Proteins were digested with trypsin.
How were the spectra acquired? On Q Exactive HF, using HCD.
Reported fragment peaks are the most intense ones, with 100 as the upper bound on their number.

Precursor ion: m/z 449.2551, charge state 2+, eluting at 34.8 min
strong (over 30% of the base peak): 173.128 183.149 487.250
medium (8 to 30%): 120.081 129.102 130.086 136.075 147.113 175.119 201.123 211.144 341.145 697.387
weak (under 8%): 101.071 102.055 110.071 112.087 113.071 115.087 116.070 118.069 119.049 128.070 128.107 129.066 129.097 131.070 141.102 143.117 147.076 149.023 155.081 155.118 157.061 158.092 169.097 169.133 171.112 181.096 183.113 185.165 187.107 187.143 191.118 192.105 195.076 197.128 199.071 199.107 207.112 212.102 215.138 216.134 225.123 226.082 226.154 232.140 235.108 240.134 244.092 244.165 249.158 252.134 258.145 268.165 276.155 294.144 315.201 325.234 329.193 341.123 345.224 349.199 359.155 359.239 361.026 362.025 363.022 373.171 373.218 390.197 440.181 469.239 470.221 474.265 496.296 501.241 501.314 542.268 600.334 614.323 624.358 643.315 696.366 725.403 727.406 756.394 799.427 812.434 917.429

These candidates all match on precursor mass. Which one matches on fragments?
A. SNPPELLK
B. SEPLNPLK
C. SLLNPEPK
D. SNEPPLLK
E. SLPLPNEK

Choice E (SLPLPNEK). Matched b and y ions by option: 1 for A, 1 for B, 5 for C, 1 for D and 8 for E.

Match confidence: secure, 99%
Peak annotations: E immonium (102.055), y1-H2O (129.102), y1-NH3 (130.086), y1 (147.113), a2 (173.128), b2-H2O (183.113), internal LP-CO (183.149), b2 (201.123), internal LP (211.144), internal PN (212.102), internal NE-H2O (226.082), internal NE (244.092), y2-H2O (258.145), y2 (276.155), internal PNE (341.145), y6++ (349.199), y3-NH3 (373.171), y3 (390.197), y4-H2O (469.239), y4-NH3 (470.221), y4 (487.250), y5 (600.334), y6 (697.387)